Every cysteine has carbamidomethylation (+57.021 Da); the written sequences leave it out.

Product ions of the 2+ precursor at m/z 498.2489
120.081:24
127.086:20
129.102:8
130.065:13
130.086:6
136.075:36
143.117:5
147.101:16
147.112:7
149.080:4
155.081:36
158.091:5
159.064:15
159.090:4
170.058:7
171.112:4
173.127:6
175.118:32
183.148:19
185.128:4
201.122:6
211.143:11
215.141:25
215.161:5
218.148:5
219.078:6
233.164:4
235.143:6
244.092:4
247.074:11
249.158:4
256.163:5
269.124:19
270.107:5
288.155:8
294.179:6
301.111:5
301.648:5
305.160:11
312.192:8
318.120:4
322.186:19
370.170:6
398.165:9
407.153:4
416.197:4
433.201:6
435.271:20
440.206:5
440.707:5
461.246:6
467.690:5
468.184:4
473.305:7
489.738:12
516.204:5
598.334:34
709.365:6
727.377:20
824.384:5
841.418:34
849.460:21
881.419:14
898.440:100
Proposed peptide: PGNEYIFR
Confidence: high, 99%
Elemental formula: C46H66N12O13
Calculated mass: 994.4872 Da
Precursor mass error: -4.0 ppm
Cleavages seen: 7 of 7
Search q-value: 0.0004
Source protein: Titin (Ttn, A2ASS6)
Location: 26657-26664
Species: Mus musculus
Measured neutral mass: 994.483 Da
Specificity: one end was not made by the enzyme
Residues the ladder does not order: none
Interpreted peaks:
120.081:24 [imm. F]
127.086:20 [a2]
129.102:8 [n/a]
130.065:13 [n/a]
130.086:6 [n/a]
136.075:36 [imm. Y]
143.117:5 [n/a]
147.101:16 [n/a]
147.112:7 [n/a]
149.080:4 [n/a]
155.081:36 [b2]
158.091:5 [y1-NH3]
159.064:15 [n/a]
159.090:4 [n/a]
170.058:7 [n/a]
171.112:4 [n/a]
173.127:6 [n/a]
175.118:32 [y1]
183.148:19 [n/a]
185.128:4 [n/a]
201.122:6 [n/a]
211.143:11 [n/a]
215.141:25 [n/a]
215.161:5 [n/a]
218.148:5 [n/a]
219.078:6 [n/a]
233.164:4 [n/a]
235.143:6 [n/a]
244.092:4 [int. NE]
247.074:11 [n/a]
249.158:4 [n/a]
256.163:5 [n/a]
269.124:19 [b3]
270.107:5 [n/a]
288.155:8 [n/a]
294.179:6 [n/a]
301.111:5 [int. GNE]
301.648:5 [n/a]
305.160:11 [y2-NH3]
312.192:8 [n/a]
318.120:4 [n/a]
322.186:19 [y2]
370.170:6 [a4]
398.165:9 [b4]
407.153:4 [int. NEY]
416.197:4 [n/a]
433.201:6 [n/a]
435.271:20 [y3]
440.206:5 [n/a]
440.707:5 [n/a]
461.246:6 [n/a]
467.690:5 [n/a]
468.184:4 [n/a]
473.305:7 [n/a]
489.738:12 [prec-NH3++]
516.204:5 [n/a]
598.334:34 [y4]
709.365:6 [y5-H2O]
727.377:20 [y5]
824.384:5 [y6-NH3]
841.418:34 [y6]
849.460:21 [n/a]
881.419:14 [y7-NH3]
898.440:100 [y7]

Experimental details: organism=Mus musculus. Conditions of this sample: material: prostate tissue small extracellular vesicles; extract: ultracentrifugation with iodixanol density cushion. Digested with trypsin. The fragmentation method was HCD, and the measurements were made on Q Exactive HF.